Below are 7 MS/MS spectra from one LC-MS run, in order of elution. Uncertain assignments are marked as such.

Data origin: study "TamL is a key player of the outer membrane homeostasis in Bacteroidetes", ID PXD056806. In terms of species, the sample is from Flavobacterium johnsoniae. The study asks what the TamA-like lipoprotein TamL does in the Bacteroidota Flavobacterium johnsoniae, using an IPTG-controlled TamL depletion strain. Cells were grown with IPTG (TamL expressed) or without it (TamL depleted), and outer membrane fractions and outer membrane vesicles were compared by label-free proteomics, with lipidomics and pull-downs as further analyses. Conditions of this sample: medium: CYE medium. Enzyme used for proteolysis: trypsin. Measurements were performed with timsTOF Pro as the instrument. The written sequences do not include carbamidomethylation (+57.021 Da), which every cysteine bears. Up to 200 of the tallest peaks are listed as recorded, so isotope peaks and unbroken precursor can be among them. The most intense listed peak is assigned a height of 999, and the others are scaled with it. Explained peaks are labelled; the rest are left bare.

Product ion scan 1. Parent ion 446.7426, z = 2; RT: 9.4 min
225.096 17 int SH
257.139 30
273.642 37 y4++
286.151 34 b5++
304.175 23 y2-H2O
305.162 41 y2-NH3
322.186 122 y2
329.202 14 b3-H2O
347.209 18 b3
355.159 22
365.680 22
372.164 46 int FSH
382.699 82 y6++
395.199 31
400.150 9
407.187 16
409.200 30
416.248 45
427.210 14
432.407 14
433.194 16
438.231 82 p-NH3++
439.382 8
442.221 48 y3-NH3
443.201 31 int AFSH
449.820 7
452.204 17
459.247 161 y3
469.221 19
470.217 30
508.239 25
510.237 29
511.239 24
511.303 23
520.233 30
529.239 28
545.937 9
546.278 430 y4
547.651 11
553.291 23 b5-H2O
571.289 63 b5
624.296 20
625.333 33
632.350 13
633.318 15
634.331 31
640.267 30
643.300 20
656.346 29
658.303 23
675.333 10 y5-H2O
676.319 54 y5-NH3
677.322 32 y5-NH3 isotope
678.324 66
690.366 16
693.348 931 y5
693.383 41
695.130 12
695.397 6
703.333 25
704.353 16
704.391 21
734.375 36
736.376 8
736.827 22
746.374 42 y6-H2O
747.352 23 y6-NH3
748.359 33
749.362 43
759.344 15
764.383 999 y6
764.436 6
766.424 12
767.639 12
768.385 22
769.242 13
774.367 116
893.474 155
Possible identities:
  KAFSHFR: 0.98
Cleavages seen: 5 of 6
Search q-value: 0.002
Specificity: one end was not made by the enzyme
Order not shown by the fragments: F6-R7

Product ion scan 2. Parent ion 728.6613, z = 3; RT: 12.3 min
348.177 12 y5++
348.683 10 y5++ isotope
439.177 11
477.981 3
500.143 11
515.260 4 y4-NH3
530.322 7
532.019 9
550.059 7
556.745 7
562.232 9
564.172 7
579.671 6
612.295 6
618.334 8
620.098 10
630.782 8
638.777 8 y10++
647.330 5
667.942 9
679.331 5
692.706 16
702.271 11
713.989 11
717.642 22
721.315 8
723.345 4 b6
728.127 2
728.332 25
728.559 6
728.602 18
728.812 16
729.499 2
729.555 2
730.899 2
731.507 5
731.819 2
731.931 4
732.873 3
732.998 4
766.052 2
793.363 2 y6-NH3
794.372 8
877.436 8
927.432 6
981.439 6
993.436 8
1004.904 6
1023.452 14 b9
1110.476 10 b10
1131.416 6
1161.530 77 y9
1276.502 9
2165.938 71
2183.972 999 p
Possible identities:
  RSYSTQGQN(deam)STYDYSNRR: 0.40
  RSYSTQGQ(deam)NSTYDYSNRR: 0.05
  RSYSTQ(deam)GQNSTYDYSNRR: 0.05
The fragments leave the site open.

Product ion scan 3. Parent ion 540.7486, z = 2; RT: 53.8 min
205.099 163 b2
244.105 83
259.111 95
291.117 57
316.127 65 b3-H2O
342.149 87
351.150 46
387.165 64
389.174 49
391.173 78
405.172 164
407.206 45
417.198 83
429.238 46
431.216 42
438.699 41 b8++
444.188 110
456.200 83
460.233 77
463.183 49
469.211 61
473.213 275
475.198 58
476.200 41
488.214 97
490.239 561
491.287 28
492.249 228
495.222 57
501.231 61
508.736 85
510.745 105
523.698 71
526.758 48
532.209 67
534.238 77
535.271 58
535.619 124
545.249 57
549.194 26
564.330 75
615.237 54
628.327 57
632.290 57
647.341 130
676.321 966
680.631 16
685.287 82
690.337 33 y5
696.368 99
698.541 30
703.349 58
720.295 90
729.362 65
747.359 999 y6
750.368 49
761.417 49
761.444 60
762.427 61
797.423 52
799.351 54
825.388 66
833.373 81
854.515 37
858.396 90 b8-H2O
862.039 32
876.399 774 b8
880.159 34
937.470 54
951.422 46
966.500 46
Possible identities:
  FGEGNKWGW: 0.95
Cleavages seen: 4 of 8
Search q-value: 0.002
Specificity: one end was not made by the enzyme
Order not shown by the fragments: F1-G2, N5-G8

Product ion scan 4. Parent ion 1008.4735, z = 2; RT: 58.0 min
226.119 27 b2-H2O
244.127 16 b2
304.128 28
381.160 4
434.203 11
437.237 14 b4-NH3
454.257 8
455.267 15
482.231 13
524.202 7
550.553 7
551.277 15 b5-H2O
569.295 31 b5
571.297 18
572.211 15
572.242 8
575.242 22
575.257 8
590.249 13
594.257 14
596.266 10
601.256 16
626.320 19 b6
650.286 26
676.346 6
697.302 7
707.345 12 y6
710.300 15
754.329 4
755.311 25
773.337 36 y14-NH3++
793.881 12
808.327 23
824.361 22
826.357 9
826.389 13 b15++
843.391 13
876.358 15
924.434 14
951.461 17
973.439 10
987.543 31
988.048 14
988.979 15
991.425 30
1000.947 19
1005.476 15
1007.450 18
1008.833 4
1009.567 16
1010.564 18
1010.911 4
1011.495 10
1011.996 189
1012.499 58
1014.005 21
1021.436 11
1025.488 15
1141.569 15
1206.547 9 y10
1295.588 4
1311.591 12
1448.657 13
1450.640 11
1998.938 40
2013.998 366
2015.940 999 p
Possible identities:
  DKPIN(deam)GPSPWTDNIDSMK: 0.75

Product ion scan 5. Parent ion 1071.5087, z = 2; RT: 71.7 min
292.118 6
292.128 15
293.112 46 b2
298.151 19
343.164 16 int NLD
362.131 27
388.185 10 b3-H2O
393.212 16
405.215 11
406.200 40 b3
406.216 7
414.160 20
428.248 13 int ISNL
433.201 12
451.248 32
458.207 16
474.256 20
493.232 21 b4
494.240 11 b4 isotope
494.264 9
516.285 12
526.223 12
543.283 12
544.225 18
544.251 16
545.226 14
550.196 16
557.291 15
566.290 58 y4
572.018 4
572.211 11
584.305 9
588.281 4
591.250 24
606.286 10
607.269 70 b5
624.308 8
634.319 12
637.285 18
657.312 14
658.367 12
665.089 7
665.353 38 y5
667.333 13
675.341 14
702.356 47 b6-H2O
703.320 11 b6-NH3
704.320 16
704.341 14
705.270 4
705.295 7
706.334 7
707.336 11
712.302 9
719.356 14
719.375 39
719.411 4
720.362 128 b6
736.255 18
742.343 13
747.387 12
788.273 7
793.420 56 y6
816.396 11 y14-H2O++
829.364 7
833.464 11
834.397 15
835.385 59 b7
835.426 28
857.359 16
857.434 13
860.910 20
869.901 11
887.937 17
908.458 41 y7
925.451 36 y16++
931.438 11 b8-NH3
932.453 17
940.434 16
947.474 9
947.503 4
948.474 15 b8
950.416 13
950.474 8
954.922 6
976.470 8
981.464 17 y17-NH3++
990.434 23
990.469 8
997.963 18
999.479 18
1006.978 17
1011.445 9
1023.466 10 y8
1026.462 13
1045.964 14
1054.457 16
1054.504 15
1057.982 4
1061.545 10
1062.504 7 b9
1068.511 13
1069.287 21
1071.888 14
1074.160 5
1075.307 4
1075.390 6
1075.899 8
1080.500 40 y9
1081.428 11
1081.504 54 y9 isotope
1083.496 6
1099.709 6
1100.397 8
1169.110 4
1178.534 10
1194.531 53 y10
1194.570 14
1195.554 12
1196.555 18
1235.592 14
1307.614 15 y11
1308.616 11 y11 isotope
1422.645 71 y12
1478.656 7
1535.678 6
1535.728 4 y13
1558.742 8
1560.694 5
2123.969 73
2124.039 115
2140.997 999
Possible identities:
  YQ(deam)ISNLDLNGDDQVDYLR: 0.95
Cleavages seen: 13 of 17
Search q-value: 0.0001
Order not shown by the fragments: Y1-Q2, D15-R18

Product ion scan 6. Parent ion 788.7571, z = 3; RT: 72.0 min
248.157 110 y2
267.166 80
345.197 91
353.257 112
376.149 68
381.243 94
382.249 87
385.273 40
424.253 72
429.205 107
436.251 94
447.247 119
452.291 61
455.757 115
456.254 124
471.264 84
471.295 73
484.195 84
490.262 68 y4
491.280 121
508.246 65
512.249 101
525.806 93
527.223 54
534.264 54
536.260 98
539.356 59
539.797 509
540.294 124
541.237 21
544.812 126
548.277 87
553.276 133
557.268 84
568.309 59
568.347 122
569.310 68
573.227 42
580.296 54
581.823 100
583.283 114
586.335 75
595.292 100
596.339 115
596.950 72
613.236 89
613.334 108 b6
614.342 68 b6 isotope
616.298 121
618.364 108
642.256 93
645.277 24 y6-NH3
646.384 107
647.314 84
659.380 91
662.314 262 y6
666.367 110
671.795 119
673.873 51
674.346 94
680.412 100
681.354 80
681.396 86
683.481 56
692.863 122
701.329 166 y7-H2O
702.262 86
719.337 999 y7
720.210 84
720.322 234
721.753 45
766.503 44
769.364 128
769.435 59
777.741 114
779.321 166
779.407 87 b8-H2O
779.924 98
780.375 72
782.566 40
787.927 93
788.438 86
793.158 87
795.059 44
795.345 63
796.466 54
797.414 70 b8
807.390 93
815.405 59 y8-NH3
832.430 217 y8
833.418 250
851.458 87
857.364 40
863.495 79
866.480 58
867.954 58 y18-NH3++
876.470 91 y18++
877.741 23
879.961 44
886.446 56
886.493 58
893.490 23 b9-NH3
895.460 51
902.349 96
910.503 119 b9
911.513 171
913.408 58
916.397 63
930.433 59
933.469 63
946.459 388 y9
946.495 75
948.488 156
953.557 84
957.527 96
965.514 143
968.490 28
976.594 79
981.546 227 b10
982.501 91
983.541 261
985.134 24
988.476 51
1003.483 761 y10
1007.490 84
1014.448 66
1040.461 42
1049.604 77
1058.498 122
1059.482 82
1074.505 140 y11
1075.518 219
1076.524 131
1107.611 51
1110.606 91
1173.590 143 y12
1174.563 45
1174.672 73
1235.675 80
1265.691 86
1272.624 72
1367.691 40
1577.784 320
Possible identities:
  LASLNNPSIAPIVAGNLGN(deam)GQNTK: 0.85
  LASLNNPSIAPIVAGNLGNGQN(deam)TK: 0.05
The fragments leave the site open.
Cleavages seen: 13 of 23
Order not shown by the fragments: L1-N6, P7-S8, P11-I12, N19-G20, Q21-N22, T23-K24

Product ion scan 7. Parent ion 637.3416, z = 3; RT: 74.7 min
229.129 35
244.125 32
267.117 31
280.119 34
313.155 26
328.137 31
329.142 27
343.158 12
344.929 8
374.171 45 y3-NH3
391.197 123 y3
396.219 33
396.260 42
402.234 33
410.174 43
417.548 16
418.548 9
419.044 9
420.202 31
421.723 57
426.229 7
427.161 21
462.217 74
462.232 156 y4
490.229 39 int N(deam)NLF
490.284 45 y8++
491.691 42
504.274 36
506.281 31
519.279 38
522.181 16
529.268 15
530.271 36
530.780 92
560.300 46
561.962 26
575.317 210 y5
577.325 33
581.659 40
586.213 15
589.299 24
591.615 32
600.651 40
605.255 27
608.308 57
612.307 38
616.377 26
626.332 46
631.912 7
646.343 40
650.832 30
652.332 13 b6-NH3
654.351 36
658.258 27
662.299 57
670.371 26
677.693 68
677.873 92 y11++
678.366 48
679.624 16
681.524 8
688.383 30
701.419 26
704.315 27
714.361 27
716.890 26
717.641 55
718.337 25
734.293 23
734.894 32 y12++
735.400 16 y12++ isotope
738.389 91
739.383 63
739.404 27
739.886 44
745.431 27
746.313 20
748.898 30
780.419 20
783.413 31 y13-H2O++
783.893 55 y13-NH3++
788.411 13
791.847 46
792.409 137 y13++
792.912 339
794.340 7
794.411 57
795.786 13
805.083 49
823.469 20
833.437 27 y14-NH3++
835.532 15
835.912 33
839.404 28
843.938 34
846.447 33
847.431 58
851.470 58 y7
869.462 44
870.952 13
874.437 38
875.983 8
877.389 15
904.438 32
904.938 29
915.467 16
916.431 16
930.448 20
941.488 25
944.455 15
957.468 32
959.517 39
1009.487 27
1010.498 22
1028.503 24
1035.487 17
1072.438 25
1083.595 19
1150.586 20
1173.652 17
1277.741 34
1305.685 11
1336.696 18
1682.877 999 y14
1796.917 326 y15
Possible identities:
  LNVN(deam)NLFDKIYIAESR: 0.85
  LNVNN(deam)LFDKIYIAESR: 0.10
The fragments leave the site open.
Cleavages seen: 10 of 15
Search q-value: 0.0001
Order not shown by the fragments: L6-D8, I10-Y11, E14-R16